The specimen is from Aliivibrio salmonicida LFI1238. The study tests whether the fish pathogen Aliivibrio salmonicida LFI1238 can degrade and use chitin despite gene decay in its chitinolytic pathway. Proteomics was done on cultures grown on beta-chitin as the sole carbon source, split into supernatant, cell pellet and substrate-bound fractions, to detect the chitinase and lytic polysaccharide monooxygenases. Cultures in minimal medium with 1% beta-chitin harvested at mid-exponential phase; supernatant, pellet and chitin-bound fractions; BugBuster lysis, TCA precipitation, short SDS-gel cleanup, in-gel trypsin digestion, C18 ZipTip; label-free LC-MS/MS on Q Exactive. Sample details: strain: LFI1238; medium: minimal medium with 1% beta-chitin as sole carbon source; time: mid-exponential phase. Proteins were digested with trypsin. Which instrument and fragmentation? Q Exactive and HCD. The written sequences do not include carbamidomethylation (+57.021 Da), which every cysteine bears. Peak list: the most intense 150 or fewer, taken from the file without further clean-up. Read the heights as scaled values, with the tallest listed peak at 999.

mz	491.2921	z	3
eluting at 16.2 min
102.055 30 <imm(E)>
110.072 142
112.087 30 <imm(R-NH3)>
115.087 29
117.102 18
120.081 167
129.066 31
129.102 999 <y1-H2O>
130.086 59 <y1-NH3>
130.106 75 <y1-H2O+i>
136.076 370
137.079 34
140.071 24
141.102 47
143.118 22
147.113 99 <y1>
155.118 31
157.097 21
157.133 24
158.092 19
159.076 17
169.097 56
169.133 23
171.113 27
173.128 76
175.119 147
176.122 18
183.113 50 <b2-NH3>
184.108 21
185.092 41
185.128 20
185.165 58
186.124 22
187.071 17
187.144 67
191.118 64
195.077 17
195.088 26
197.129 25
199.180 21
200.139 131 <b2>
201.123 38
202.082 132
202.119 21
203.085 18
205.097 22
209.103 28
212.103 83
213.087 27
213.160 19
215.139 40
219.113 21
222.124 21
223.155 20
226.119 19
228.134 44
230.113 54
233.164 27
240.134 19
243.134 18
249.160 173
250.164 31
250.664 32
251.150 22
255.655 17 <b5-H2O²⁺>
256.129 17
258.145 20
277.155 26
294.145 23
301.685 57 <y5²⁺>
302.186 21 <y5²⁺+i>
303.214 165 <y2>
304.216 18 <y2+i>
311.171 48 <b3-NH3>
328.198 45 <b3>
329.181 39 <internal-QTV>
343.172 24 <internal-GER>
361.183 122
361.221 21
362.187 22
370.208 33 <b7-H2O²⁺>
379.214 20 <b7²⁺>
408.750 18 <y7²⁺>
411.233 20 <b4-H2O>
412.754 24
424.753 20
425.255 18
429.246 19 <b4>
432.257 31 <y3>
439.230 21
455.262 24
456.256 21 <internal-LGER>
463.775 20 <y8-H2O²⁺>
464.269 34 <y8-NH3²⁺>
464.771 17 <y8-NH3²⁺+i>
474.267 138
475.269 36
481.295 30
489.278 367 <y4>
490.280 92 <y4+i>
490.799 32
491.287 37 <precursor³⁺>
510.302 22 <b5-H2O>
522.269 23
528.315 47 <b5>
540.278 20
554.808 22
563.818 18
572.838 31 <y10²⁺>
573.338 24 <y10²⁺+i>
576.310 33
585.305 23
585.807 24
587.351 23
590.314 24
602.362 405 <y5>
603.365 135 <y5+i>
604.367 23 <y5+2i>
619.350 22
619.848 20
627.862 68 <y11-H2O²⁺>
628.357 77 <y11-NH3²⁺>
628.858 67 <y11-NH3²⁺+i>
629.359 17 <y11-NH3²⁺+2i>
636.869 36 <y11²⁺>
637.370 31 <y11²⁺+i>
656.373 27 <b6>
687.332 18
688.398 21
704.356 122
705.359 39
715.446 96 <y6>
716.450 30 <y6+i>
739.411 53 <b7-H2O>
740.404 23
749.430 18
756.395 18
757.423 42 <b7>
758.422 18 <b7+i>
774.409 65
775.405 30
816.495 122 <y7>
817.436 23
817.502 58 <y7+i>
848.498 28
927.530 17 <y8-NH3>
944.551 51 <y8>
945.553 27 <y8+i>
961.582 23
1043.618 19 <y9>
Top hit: AKQTVQTLLGERK
Confidence in the match: secure
Alternative assignments: n/a
Mods: none; Mass error: +1.8 ppm; Explained intensity: 51%; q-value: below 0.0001; Protein's organism: Aliivibrio salmonicida